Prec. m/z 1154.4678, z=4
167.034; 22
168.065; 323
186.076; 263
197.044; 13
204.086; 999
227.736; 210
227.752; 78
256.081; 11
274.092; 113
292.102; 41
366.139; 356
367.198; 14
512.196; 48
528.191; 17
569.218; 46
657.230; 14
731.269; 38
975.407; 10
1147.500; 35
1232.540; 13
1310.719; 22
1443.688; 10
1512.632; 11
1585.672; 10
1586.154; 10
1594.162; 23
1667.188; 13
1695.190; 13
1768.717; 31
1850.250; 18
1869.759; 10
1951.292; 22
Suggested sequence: unassigned
Observed mass: 4613.842 Da

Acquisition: Digest: trypsin. The spectra were recorded with HCD fragmentation.